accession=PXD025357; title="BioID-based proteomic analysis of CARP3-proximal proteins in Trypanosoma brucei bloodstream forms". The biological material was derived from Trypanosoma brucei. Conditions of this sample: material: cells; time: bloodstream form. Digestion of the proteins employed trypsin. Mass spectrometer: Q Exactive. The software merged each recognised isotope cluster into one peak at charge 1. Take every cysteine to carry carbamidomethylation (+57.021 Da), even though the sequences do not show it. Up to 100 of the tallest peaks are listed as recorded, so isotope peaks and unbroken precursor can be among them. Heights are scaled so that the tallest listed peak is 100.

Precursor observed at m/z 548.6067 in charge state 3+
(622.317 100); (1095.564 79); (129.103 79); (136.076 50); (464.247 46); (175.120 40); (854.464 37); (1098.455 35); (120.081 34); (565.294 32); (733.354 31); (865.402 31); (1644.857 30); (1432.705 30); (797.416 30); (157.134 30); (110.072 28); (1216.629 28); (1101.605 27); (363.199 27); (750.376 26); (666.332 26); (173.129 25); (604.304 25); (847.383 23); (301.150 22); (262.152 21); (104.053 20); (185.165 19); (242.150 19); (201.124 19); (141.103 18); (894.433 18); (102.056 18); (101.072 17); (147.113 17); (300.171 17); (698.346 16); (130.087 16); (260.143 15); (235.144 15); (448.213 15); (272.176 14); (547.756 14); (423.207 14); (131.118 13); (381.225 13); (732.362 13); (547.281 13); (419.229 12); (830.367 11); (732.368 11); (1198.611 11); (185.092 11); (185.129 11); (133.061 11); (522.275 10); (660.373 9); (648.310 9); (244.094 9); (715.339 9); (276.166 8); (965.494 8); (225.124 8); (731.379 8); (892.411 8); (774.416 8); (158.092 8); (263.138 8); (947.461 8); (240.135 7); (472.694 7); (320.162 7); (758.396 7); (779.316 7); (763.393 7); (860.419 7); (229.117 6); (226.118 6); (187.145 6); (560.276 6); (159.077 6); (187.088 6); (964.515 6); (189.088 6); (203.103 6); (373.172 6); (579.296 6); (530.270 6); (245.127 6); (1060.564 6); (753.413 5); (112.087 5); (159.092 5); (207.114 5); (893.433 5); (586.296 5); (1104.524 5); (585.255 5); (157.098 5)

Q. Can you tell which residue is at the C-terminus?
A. It is arginine (R).

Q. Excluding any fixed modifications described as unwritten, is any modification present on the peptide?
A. No, none to report.

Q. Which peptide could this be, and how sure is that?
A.
#1 MKYVGSIDQGTTSTR (99%)

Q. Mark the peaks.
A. 101.07 -> imm(Q); 104.05 -> imm(M); 112.09 -> imm(R-NH3); 136.08 -> imm(Y); 158.09 -> y1-NH3; 175.12 -> y1; 203.10 -> b3-H2O 2+; 260.14 -> b2; 276.17 -> y2; 320.16 -> int YVG; 363.20 -> y3; 373.17 -> int GSID; 423.21 -> b3; 464.25 -> y4; 522.28 -> b4; 565.29 -> y5; 579.30 -> b5; 604.30 -> y6-H2O; 622.32 -> y6; 666.33 -> b6; 732.36 -> y7-H2O; 733.35 -> y7-NH3; 750.38 -> y7; 865.40 -> y8; 894.43 -> b8; 1104.52 -> y11-H2O

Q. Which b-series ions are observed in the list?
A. b2, b3, b4, b5, b6 and b8.